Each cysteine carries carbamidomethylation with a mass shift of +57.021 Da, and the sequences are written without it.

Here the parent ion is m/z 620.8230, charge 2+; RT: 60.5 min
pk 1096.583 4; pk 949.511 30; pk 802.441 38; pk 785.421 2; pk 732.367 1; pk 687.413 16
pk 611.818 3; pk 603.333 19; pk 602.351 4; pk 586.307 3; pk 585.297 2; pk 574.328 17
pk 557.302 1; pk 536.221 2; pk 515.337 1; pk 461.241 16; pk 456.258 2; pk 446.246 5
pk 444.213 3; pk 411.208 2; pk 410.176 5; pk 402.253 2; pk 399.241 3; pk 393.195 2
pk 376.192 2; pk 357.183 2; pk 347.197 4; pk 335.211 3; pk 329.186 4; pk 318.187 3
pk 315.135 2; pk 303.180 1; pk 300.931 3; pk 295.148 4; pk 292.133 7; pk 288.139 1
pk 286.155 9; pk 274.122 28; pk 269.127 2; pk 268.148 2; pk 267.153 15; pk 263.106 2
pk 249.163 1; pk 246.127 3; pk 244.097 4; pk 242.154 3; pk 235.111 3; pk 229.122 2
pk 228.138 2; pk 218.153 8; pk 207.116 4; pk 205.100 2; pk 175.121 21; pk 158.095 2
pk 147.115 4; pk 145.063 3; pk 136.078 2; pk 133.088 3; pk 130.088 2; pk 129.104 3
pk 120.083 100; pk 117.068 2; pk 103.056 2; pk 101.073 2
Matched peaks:
Imm-F: 120.083
y7: 802.441
y8: 949.511
b3-18: 274.122
y5: 574.328
y4: 461.241
y6: 687.413
internal FF-28: 267.153
y2: 218.153
b3: 292.133
internal FFD: 410.176
internal FF: 295.148
y3: 347.197
internal SF-28: 207.116
y1: 147.115
internal NE: 244.097
y9: 1096.583
y3-18: 329.186
b2: 145.063
y1-18: 129.104
internal SF: 235.111
p-18(2+): 611.818
y4-17: 444.213
a2: 117.068
internal FDL: 376.192
internal NEA: 315.135
y1-17: 130.088
y7-17: 785.421
b5-18: 536.221
internal FD: 263.106
internal DL: 229.122
internal LN: 228.138
internal LNE: 357.183
y5-17: 557.302
Top hit: GSFFDLLNEAK
Certainty: almost certain
Other candidates: nothing close
Modifications: none | Theoretical neutral mass: 1239.6136 Da | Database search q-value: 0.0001 | Neutral mass: 1239.631 Da

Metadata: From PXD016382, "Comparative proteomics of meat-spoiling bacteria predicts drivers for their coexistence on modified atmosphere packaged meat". Experimental condition: material: bacterial cells; medium: meat simulation medium; time: exponential growth phase. Proteolysis was carried out with trypsin. The instrument in this experiment was Q Exactive HF-X; ions were fragmented by HCD.